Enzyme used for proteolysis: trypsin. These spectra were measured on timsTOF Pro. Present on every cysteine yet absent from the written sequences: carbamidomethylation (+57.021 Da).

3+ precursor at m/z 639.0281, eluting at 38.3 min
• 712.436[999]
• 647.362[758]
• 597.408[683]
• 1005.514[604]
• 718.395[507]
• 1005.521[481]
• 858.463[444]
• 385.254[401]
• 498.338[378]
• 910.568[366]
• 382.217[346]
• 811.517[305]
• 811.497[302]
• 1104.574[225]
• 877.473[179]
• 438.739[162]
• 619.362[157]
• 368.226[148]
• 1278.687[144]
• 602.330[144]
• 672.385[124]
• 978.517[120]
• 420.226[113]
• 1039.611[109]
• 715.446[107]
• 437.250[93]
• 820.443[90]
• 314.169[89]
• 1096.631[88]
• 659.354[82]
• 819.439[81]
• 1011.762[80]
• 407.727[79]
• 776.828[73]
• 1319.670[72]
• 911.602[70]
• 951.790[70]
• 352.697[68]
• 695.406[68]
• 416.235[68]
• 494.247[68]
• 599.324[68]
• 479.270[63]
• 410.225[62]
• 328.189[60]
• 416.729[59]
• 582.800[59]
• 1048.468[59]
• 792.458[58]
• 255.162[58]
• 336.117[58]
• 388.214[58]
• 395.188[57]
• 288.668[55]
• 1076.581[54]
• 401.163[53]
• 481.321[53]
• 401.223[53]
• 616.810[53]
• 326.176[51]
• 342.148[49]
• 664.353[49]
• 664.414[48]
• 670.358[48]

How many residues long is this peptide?
The peptide has 19 residues.

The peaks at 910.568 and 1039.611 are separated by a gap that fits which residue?
The two peaks differ by 129.043; this matches glutamate (E), residue mass 129.043.

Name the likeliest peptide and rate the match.
RPGAPPAATGEVVDVLPLR (confidence 99%)

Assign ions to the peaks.
712.436 → y6+
647.362 → b7+
597.408 → y5+
1005.514 → b11+
718.395 → b8+
858.463 → b10-H2O+
385.254 → y3+
498.338 → y4+
910.568 → y8+
382.217 → b4+
811.497 → y7+
1104.574 → b12+
438.739 → b10++
619.362 → a7+
368.226 → y3-NH3+
602.330 → b13++
1039.611 → y9+
314.169 → VVD internal
1096.631 → y10+
819.439 → b9+
695.406 → y6-NH3+
494.247 → b11-H2O++
479.270 → b5+
410.225 → b9++
288.668 → b6++
1076.581 → a12+
481.321 → y4-NH3+
401.223 → b9-H2O++

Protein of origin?
Molybdopterin molybdenumtransferase (CCNA_03315, A0A0H3CCZ0), residues 388 to 406.